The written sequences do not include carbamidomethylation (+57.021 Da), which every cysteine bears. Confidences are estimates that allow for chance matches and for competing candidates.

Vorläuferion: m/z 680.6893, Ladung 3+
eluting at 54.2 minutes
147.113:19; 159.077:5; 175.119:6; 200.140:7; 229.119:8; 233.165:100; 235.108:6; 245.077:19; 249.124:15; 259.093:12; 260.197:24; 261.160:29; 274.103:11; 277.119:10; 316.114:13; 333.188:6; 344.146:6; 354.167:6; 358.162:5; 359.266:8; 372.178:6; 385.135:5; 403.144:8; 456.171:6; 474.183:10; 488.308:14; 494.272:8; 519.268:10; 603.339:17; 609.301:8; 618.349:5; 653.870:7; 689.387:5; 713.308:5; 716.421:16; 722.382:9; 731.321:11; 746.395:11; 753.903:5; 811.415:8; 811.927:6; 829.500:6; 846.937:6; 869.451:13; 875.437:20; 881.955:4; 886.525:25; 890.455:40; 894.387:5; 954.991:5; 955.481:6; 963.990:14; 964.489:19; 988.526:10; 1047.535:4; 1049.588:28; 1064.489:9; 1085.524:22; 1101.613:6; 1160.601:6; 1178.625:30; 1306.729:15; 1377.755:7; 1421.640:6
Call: IFSADEAKEYGLIDEVIK (confidence 99%)
Elemental formula: C93H146N20O31
Precursor error: -0.1 ppm
Explained intensity: 67%
Backbone bonds with an ion: 17 of 17
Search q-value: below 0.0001
From protein: ATP-dependent Clp protease proteolytic subunit (clpP, Q0RPH2)
Residues: 198-215
Annotated peaks: {"147.113": "y1", "159.077": "SA internal", "200.140": "AK internal", "229.119": "ID internal", "233.165": "a2", "235.108": "FS internal", "245.077": "DE internal", "260.197": "y2", "261.160": "b2", "274.103": "SAD internal", "316.114": "ADE internal", "344.146": "DEV internal", "358.162": "IDE internal", "359.266": "y3", "403.144": "SADE internal", "488.308": "y4", "603.339": "y5", "653.870": "y11^2", "689.387": "y12^2", "716.421": "y6", "753.903": "y13^2", "811.415": "y14^2", "829.500": "y7", "846.937": "y15^2", "886.525": "y8", "890.455": "y16^2", "954.991": "y17-18^2", "955.481": "y17-17^2", "963.990": "y17^2", "964.489": "y17^2 M+1", "1049.588": "y9", "1178.625": "y10", "1306.729": "y11", "1377.755": "y12"}
Likely also present: FESEFLDYVGR, 2+, precursor 681.32. Ions: y1 175.119, b2 277.119, y4 494.272, y5 609.301, y6 722.382, y7 869.451, y9 1085.524

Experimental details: The sample is from Frankia alni ACN14a. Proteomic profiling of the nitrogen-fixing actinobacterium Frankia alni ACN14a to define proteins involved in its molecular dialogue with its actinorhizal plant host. Conditions of this sample: strain: ACN14a. Digestion enzyme: trypsin. Acquired on Q Exactive.